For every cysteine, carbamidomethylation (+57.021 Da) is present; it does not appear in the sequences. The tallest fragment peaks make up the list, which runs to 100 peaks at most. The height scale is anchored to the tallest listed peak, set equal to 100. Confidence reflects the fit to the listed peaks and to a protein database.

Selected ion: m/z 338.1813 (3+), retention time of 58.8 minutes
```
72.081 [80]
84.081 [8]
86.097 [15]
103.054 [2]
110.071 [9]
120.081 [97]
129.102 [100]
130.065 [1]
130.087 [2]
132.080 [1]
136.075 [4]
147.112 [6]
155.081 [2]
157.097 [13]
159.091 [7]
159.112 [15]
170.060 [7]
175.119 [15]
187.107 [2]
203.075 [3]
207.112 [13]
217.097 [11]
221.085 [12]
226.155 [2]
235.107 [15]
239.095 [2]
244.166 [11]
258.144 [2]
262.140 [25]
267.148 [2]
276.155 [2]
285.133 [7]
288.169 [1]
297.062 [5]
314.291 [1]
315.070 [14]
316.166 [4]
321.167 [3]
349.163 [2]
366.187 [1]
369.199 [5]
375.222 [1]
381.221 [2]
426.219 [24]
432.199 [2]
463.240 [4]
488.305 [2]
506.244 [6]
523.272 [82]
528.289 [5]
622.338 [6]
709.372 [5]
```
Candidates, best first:
1) GVFSVPGGHR	firm
Chemical formula: C45H69N15O12
Monoisotopic mass: 1011.5250 Da
Precursor mass error: -2.9 ppm
Explained intensity: 79%
Cleavages seen: 7 of 9
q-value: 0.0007
Precursor neutral mass: 1011.522 Da
Marked peaks: 129.102 (a2) | 120.081 (imm(F)) | 523.272 (y5) | 72.081 (imm(V)) | 262.140 (y5++) | 426.219 (y4) | 175.119 (y1) | 159.112 (int(SV-CO)) | 235.107 (int(FS)) | 157.097 (b2) | 207.112 (int(FS-CO)) | 217.097 (int(FS-H2O)) | 110.071 (imm(H)) | 506.244 (y5-NH3) | 622.338 (y6) | 709.372 (y7) | 369.199 (y3) | 155.081 (int(PG)) | 187.107 (int(SV)) | 349.163 (int(PGGH))

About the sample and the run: Peptides were generated by digestion with trypsin. Which instrument? Q Exactive Plus.